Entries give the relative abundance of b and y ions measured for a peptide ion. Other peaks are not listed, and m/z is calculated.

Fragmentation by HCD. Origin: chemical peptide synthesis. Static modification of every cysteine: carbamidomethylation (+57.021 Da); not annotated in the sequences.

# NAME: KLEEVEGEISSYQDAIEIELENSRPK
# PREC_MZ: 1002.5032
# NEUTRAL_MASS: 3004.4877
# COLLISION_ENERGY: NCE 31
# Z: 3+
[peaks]
147.113 [4] [y1] | 242.186 [6] [b2] | 244.166 [21] [y2] | 371.229 [7] [b3] | 486.759 [4] [y8++] |
487.299 [16] [y4] | 500.271 [14] [b4] | 514.269 [6] [b9++] | 543.301 [6] [y9++] | 599.340 [29] [b5] |
601.342 [39] [y5] | 607.822 [7] [y10++] | 664.364 [12] [y11++] | 728.383 [30] [b6] | 730.384 [41] [y6] |
757.396 [4] [y13++] | 785.404 [7] [b7] | 804.375 [20] [b14++] | 821.426 [4] [y14++] | 839.894 [18] [b15++] |
843.468 [55] [y7] | 896.436 [6] [b16++] | 914.447 [35] [b8] | 960.957 [5] [b17++] | 972.511 [84] [y8] |
989.989 [5] [y17++] | 1027.531 [55] [b9] | 1046.531 [6] [y18++] | 1085.595 [74] [y9] | 1114.563 [20] [b10] |
1139.563 [16] [y20++] | 1201.595 [27] [b11] | 1204.085 [12] [y21++] | 1214.638 [100] [y10] | 1253.619 [4] [y22++] |
1327.722 [40] [y11] | 1364.658 [18] [b12] | 1382.662 [6] [y24++] | 1398.759 [22] [y12] | 1513.786 [20] [y13] |
1678.781 [5] [b15]

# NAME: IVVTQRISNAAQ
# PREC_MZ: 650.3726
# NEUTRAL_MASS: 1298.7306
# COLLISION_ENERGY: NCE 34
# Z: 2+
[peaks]
147.076 [92] [y1] | 213.160 [100] [b2] | 218.114 [36] [y2] | 289.151 [4] [y3] | 312.228 [8] [b3] |
403.194 [1] [y4] | 413.276 [2] [b4] | 490.226 [2] [y5] | 506.301 [3] [b9++] | 541.334 [1] [b5] |
541.819 [3] [b10++] | 603.310 [1] [y6] | 697.436 [15] [b6] | 759.411 [10] [y7] | 810.520 [6] [b7] |
887.469 [13] [y8] | 897.552 [9] [b8] | 988.517 [55] [y9] | 1011.595 [16] [b9] | 1082.632 [23] [b10] |
1087.585 [91] [y10] | 1153.669 [33] [b11] | 1186.654 [10] [y11]

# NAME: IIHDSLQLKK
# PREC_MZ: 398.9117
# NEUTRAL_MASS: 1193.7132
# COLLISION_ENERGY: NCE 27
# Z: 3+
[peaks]
147.113 [12] [y1] | 182.621 [1] [b3++] | 194.650 [1] [y3++] | 227.175 [6] [b2] | 240.134 [1] [b4++] |
258.679 [1] [y4++] | 275.208 [9] [y2] | 283.650 [3] [b5++] | 315.221 [1] [y5++] | 340.192 [1] [b6++] |
358.737 [3] [y6++] | 364.234 [5] [b3] | 388.292 [12] [y3] | 404.222 [1] [b7++] | 416.250 [7] [y7++] |
479.261 [3] [b4] | 484.780 [100] [y8++] | 516.350 [8] [y4] | 524.811 [1] [b9++] | 541.322 [23] [y9++] |
566.293 [11] [b5] | 629.434 [2] [y5] | 679.377 [3] [b6] | 716.466 [5] [y6] | 807.436 [2] [b7] |
831.493 [10] [y7] | 920.520 [1] [b8] | 968.552 [1] [y8]

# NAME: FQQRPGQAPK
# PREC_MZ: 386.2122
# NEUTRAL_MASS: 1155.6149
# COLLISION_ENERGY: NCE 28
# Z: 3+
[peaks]
147.113 [6] [y1] | 244.166 [31] [y2] | 276.134 [12] [b2] | 280.651 [3] [b4++] | 299.171 [2] [y6++] |
315.203 [7] [y3] | 377.222 [9] [y7++] | 421.717 [2] [b7++] | 441.251 [100] [y8++] | 457.236 [3] [b8++] |
500.283 [2] [y5] | 505.281 [65] [y9++] | 597.336 [11] [y6]

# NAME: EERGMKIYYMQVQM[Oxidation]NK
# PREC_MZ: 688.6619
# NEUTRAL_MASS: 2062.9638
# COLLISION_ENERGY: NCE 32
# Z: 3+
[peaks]
147.113 [17] [y1] | 259.092 [2] [b2] | 261.156 [24] [y2] | 366.179 [7] [b6++] | 382.192 [2] [y6++] |
408.191 [40] [y3] | 415.194 [12] [b3] | 422.721 [39] [b7++] | 447.712 [37] [y7++] | 504.253 [29] [b8++] |
529.244 [9] [y8++] | 536.250 [34] [y4] | 585.784 [13] [b9++] | 603.255 [36] [b5] | 635.318 [54] [y5] |
651.305 [12] [b10++] | 667.318 [33] [y10++] | 715.334 [18] [b11++] | 731.350 [100] [b6] | 731.365 [100] [y11++] |
763.377 [42] [y6] | 764.868 [11] [b12++] | 828.897 [6] [b13++] | 844.435 [42] [b7] | 894.417 [69] [y7] |
902.415 [4] [b14++] | 959.436 [3] [b15++] | 1007.498 [27] [b8] | 1057.480 [33] [y8] | 1170.561 [8] [b9] |
1220.544 [15] [y9] | 1301.602 [5] [b10] | 1333.628 [2] [y10] | 1429.660 [3] [b11]

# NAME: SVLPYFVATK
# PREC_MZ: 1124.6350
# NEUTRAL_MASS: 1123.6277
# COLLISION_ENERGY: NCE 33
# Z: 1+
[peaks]
187.108 [29] [b2] | 248.160 [18] [y2] | 300.192 [10] [b3] | 319.198 [34] [y3] | 397.245 [24] [b4] |
418.266 [47] [y4] | 560.308 [12] [b5] | 565.334 [38] [y5] | 707.376 [22] [b6] | 806.445 [11] [b7] |
825.451 [100] [y7] | 938.535 [22] [y8]

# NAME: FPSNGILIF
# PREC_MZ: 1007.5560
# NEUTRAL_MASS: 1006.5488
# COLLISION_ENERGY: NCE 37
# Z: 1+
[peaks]
166.086 [5] [y1] | 245.128 [85] [b2] | 279.170 [13] [y2] | 332.160 [46] [b3] | 446.203 [32] [b4] |
503.225 [100] [b5] | 616.309 [56] [b6] | 729.393 [20] [b7]